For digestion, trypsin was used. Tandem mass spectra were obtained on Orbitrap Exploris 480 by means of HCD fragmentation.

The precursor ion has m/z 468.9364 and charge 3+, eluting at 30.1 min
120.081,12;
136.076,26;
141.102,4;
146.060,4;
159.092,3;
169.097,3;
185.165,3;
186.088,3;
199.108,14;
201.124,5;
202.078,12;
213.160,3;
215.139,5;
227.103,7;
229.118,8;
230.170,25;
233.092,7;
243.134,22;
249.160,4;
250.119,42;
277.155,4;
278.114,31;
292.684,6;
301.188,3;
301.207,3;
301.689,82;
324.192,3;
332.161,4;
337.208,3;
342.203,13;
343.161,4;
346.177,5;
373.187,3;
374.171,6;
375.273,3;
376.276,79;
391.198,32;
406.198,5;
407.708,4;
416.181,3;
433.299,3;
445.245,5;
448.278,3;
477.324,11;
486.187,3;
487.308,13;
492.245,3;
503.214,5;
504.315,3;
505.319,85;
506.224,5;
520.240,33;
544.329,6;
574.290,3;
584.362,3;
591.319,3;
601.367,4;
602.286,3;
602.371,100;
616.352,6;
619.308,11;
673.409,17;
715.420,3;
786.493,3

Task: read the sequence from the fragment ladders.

Converting the precursor at m/z 468.9364 (3+) to neutral mass gives 1403.787 Da.

y ladder, read from the C-terminal end, beginning with water plus a proton (19.018):
y1 376.276: +357.258 = K(+229.16)
y2 505.319: +129.043 = E
y3 602.371: +97.052 = P
y4 673.409: +71.038 = A
y5 786.493: +113.084 = L/I
Last y -> MH+ (whole peptide): 618.30 = an open gap

b ladder, starting at 1.007 for a proton, read from the N-terminus:
b2 278.114: +277.107 = a gap that fits N + Y (order open)
b3 391.198: +113.084 = L/I
b4 520.240: +129.042 = E
b5 619.308: +99.068 = V

That gives (277.107 Da)LEVLAPEK(+229.16); these steps do not settle the rest. I and L are not distinguished.

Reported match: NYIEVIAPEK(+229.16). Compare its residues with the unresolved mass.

277.107 Da is NY, whose residues add up to 277.106.
Calculated mass 1403.786 Da; observed 1403.787 Da.

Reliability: confident
Ion assignments: y1 (376.276), y2 (505.319), y3 (602.371), y3^2 (301.689), y4 (673.409), y4^2 (337.208), y5 (786.493), b2 (278.114), b3 (391.198), b4 (520.240), b5 (619.308), y2-H2O (487.308), y3-H2O (584.362), y3-H2O^2 (292.684), b3-H2O (373.187), b3-NH3 (374.171), b4-NH3 (503.214), b5-NH3 (602.286), a2 (250.119), a4 (492.245), a5 (591.319), internal-AP-CO (141.102), internal-AP (169.097), internal-VI-CO (185.165), internal-PE-CO (199.108), internal-EV-CO (201.124), internal-VI (213.160), internal-IE-CO (215.139), internal-PE (227.103), internal-EV (229.118), internal-IE (243.134), internal-YI-CO (249.160), internal-YI (277.155), internal-IEV-H2O (324.192), internal-IEV (342.203), internal-YIE (406.198), imm(Y) (136.076), whole tag (230.170)